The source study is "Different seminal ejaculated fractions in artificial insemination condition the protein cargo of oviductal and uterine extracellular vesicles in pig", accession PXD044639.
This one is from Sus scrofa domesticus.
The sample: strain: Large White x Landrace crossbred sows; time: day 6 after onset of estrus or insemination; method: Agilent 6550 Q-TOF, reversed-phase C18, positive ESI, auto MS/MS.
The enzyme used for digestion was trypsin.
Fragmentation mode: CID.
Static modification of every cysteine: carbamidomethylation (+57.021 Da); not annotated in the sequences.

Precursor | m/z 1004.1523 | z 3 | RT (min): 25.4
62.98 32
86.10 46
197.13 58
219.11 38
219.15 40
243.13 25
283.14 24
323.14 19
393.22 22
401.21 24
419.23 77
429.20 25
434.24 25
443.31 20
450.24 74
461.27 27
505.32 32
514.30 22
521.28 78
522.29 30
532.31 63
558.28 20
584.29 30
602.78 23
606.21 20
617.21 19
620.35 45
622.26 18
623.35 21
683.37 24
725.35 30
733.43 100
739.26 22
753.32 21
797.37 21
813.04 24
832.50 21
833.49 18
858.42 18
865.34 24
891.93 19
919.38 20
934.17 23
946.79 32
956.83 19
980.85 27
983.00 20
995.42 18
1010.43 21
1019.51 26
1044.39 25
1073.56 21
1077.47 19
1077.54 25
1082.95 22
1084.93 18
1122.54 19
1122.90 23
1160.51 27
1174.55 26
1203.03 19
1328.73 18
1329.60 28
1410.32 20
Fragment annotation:
86.10	imm. L/I
197.13	b2-H2O
393.22	y3
450.24	y4
521.28	y5
532.31	b5
620.35	y6
733.43	y7
858.42	b8
Peptide call: ITAFVPNDGCLNFIEENDEVLVAGFGR(me) (0.40) or another sequence or form (0.60)
Precursor neutral mass: 3009.435 Da